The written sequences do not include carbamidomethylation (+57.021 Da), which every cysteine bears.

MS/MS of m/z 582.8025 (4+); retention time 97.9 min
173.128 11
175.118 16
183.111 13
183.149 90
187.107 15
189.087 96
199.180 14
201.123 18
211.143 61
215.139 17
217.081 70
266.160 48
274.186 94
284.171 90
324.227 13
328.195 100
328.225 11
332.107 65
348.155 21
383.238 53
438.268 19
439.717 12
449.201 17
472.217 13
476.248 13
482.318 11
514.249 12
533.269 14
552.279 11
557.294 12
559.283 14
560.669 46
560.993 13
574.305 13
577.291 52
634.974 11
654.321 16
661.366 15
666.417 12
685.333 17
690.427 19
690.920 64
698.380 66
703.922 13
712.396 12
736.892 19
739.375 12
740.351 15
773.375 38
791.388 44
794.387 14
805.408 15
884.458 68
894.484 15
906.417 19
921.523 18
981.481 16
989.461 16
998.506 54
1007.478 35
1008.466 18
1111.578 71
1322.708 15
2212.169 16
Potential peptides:
#1 SEDVKPSYTPILNWDTVVHK | 99%
Cleavages seen: 10 of 19 | Protein's organism: Mytilus edulis | Neutral mass: 2327.181 Da | Order taken from the database: S1-E2, V4-Y8, P10-I11, D15-V17, H19-K20
Interpreted peaks:
189.09,a2
217.08,b2
266.16,y2-H2O
284.17,y2
324.23,int. PIL
332.11,b3
348.16,int. PSY
383.24,y3
438.27,int. PILN
449.20,int. PSYT
476.25,int. KPSY
661.37,y11++
698.38,y6
739.38,int. PILNWD
884.46,y7
906.42,b8
981.48,y8-NH3
989.46,b9-H2O
998.51,y8
1007.48,b9
1111.58,y9

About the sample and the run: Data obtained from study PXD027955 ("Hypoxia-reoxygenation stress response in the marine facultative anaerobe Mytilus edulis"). organism=Mytilus edulis. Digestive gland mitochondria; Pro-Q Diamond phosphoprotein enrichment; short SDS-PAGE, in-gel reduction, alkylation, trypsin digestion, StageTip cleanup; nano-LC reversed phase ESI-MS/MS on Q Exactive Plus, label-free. Conditions of this sample: material: digestive gland mitochondria; extract: phosphoprotein enrichment; treatment: normoxic control. Peptides were produced with trypsin as the protease.